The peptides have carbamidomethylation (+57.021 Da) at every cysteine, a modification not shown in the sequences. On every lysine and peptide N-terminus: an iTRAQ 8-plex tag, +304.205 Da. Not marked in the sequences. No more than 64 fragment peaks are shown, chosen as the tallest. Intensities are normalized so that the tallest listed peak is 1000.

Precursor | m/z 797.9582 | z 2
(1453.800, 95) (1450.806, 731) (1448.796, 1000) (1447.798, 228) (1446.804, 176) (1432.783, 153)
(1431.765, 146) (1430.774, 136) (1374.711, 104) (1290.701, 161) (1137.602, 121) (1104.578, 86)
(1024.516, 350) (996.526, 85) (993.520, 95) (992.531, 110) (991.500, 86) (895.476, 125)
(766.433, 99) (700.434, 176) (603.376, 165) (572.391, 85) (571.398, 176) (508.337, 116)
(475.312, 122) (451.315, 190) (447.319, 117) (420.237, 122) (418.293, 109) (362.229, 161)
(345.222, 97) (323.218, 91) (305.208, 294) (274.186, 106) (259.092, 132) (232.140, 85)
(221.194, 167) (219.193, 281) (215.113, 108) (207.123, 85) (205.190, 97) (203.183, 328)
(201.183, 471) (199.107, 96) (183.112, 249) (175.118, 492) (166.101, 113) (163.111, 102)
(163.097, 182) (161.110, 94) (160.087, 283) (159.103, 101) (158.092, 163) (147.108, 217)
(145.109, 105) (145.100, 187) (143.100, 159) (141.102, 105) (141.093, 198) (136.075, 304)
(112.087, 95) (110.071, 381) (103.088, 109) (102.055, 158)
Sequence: GLQYEEIILGR (0.99)
Mods: only the fixed ones
Formula: C65[13C]7H119N18[15N]O21
Calculated monoisotopic mass: 1593.9033 Da
Precursor mass error: -0.9 ppm
Explained intensity: 28%
Bond coverage: 10 of 10
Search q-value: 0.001
From protein: Putative peroxiredoxin (MAE_62780, B0JLA1)
Taxon: Microcystis aeruginosa
Neutral mass: 1593.902 Da
Residues the ladder does not order: none
Assignments: y1 at 175.118 | b6 at 1024.516 | immonium Y at 136.075 | y5 at 571.398 | y6 at 700.434 | b3 at 603.376 | y1-NH3 at 158.092 | b1 at 362.229 | immonium E at 102.055 | b5 at 895.476 | b2 at 475.312 | b7 at 1137.602 | a2 at 447.319 | y8 at 992.531 | y2-NH3 at 215.113 | b4 at 766.433 | y3 at 345.222 | immonium R-NH3 at 112.087 | a6 at 996.526 | y2 at 232.140

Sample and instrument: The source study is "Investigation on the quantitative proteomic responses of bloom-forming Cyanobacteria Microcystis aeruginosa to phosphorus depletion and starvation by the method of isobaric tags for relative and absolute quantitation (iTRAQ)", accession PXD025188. The sample was taken from Microcystis aeruginosa. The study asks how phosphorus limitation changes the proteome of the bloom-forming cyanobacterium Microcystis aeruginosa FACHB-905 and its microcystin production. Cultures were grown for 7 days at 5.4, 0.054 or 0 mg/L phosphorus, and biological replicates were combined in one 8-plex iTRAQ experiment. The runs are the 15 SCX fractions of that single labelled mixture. Experimental condition: strain: FACHB-905; material: cells; medium: BG-11 with varied phosphorus; time: 7 days; mixed conditions: phosphorus 5.4 mg/L (2 replicates), 0.054 mg/L (3 replicates), 0 mg/L (3 replicates); fraction: SCX fraction 10. Digestion enzyme: trypsin. Acquisition details: instrument Q Exactive HF, fragmentation HCD.